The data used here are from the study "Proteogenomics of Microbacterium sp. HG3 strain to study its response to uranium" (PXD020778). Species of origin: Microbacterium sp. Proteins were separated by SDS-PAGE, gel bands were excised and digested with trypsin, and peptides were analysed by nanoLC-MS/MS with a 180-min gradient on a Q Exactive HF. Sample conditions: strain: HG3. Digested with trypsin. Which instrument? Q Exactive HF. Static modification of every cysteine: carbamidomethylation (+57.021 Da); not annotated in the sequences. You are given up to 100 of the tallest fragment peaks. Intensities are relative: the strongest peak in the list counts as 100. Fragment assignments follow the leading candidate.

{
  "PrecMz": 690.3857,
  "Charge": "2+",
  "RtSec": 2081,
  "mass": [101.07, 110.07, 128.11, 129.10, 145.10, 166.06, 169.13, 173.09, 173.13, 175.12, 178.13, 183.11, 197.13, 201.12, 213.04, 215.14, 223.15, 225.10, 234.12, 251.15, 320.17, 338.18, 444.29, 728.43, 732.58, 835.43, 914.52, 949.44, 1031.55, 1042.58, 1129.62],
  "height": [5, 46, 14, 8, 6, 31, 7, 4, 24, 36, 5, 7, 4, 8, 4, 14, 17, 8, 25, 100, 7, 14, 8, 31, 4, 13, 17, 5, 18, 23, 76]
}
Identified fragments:
y1 +R	175.12
y6	728.43
y8 +SV	914.52
y9 +Q	1042.58
y10 +S	1129.62
b2 +LH	251.15
b3 +S	338.18
b3-H2O	320.17
a2	223.15
internal VP-CO	169.13
internal VP	197.13
internal TL	215.14
internal HS	225.10
imm Q	101.07
imm H	110.07
Candidates: {"LHSQSVPTLLER": "very likely, 90%"}
Calculated monoisotopic mass: 1378.7569 Da
Explained intensity: 69%
Bonds covered: 5 of 11
Measured neutral mass: 1378.757 Da